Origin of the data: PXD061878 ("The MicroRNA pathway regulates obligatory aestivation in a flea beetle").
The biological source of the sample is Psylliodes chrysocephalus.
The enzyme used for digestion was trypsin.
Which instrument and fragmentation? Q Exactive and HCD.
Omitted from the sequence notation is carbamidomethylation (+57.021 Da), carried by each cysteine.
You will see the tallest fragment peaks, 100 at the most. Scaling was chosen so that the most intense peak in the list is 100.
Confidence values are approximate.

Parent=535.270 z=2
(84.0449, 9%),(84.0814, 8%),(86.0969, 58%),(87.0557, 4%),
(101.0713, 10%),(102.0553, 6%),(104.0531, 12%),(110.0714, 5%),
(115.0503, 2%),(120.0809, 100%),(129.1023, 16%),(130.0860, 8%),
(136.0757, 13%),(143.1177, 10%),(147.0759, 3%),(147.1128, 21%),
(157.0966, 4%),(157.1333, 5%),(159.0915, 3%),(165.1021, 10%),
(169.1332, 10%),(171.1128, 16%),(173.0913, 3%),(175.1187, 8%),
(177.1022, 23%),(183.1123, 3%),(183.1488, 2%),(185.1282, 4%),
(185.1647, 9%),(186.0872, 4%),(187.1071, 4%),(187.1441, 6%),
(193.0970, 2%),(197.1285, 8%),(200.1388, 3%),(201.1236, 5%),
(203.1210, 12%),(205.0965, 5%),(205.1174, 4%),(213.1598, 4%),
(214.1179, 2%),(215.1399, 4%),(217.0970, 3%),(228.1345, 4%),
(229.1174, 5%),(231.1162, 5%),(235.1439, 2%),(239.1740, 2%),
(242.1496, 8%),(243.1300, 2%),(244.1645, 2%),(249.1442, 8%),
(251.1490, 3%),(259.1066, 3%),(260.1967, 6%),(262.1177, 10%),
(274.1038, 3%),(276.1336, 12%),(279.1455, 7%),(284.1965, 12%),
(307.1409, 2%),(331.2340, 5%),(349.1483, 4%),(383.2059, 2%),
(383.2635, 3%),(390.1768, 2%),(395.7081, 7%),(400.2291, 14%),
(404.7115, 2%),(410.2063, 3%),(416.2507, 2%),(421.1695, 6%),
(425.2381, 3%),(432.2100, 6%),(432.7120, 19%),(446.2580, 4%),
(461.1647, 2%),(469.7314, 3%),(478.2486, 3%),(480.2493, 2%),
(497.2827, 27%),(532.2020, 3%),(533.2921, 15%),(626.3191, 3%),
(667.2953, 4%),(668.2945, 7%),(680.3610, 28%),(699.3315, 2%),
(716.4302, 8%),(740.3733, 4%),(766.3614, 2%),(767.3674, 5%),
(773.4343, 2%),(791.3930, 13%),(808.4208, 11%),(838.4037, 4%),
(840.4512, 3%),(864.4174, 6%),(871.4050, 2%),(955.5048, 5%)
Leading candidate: GGFQFSDAIK
Match probability: 99%
Mods: none; Monoisotopic mass: 1068.5240 Da; Cleavages seen: 8 of 9; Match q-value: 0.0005; Source protein: Torsin (PSYICH_LOCUS9608, A0A9P0D169); Measured neutral mass: 1068.525 Da
Ions assigned: 120.0809: F immonium; 86.0969: L/I immonium; 680.3610: y6; 147.1128: y1; 129.1023: y1-18; 533.2921: y5; 791.3930: y7-17; 808.4208: y7; 262.1177: b3; 101.0713: Q immonium; 84.0449: Q-17 immonium; 84.0814: K-17 immonium; 130.0860: y1-17; 395.7081: y7-18(2+); 421.1695: internal FSDA; 260.1967: y2; 331.2340: y3; 87.0557: a2; 446.2580: y4; 478.2486: y8(2+); 469.7314: y8-17(2+); 274.1038: internal SDA; 390.1768: b4; 404.7115: y7(2+); 115.0503: b2
Another precursor seems to contribute: VALVYGQMNEPPGAR (3+, m/z 534.61): 171.1128: b2; 175.1187: y1; 284.1965: b3; 383.2635: b4; 400.2291: y4; 497.2827: y5; 740.3733: y7; 871.4050: y8